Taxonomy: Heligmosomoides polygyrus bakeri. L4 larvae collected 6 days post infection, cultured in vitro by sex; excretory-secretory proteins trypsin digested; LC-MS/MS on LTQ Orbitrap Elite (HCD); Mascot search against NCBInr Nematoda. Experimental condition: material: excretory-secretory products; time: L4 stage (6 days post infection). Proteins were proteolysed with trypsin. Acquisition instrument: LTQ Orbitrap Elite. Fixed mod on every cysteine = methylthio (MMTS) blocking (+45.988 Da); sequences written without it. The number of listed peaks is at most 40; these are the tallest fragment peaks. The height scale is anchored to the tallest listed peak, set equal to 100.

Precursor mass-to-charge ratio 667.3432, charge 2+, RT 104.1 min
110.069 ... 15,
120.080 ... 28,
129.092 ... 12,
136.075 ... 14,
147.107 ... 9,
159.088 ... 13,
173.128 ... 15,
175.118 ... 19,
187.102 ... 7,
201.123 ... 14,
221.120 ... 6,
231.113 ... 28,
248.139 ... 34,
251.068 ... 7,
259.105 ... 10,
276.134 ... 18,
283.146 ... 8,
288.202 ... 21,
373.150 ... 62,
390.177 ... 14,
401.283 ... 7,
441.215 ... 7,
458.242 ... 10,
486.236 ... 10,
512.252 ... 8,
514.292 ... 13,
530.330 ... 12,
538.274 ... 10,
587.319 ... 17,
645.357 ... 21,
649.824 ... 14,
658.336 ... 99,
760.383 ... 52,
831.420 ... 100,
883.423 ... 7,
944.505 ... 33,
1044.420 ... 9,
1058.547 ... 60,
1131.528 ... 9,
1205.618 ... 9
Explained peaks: 120.08 [imm. F], 175.12 [y1], 248.14 [a2], 259.11 [b2-NH3], 276.13 [b2], 288.20 [y2], 373.15 [b3-NH3], 390.18 [b3], 401.28 [y3], 486.24 [b4-NH3], 530.33 [y4], 645.36 [y5], 658.34 [p-H2O^2], 760.38 [y6], 831.42 [y7], 944.51 [y8], 1058.55 [y9], 1205.62 [y10]
Interpretation: QFNLADDELLR, 0.99
Modified residues: none | Monoisotopic mass: 1332.6674 Da | Mass error: +3.3 ppm | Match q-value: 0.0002 | Precursor neutral mass: 1332.672 Da